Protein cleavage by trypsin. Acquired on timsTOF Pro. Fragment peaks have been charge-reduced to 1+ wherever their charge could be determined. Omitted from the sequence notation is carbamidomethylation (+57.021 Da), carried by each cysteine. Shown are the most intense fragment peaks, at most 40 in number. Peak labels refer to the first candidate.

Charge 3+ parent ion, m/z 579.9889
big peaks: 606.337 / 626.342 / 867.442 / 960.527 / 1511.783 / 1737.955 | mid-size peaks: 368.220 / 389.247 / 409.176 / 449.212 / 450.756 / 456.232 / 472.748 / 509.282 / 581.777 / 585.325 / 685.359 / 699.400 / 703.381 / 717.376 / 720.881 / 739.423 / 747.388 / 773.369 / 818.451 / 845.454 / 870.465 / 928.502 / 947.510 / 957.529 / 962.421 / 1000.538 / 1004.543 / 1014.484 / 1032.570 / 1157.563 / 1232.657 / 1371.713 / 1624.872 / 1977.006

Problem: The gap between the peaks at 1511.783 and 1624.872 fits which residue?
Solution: The spacing of 113.089 matches leucine or isoleucine (L/I), whose residue mass is 113.084.

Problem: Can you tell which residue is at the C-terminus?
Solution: R, arginine.

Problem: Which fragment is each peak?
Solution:
y4 456.232
y6 626.342
y7 739.423
y9 947.510
y10 1004.543
y12 1232.657
y13^2 685.359
y14^2 720.881
y15 1511.783
y16 1624.872
b9 928.502
b12^2 585.325
y15-H2O^2 747.388
precursor 1737.955

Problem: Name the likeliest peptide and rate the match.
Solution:
* IIAAHEVGHALGLGHSR, probability 99%

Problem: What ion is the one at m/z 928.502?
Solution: The signal at m/z 928.502 is annotated b9: the first 9 residues (IIAAHEVGH), charge 1+.

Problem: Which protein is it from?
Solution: Matrix metalloproteinase-19 (MMP19, Q99542), residues 208 to 224.

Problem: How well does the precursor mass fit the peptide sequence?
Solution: Expected m/z 579.9884; deviation +0.8 ppm.